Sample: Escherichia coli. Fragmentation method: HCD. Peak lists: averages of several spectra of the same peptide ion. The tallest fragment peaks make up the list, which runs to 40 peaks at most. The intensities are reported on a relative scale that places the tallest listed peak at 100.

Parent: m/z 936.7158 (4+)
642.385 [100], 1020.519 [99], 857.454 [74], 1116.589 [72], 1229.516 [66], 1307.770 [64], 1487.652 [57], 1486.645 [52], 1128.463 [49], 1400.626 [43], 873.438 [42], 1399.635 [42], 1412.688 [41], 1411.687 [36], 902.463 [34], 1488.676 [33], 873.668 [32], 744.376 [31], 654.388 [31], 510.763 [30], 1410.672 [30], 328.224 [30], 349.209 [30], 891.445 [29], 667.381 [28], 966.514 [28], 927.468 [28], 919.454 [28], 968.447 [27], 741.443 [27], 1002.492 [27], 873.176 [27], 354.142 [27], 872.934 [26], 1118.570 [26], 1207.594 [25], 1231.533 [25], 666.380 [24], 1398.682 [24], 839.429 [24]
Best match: LAAPSEYNQVEYFSNVKPDLFADVIN[Deamidated]KFMAHGK 55%
Ion assignments: 1116.589 (y20 2+), 873.438 (y30 4+ 13C2), 902.463 (y16 2+), 966.514 (y17 2+), 873.176 (y30 4+ 13C), 872.934 (y30 4+)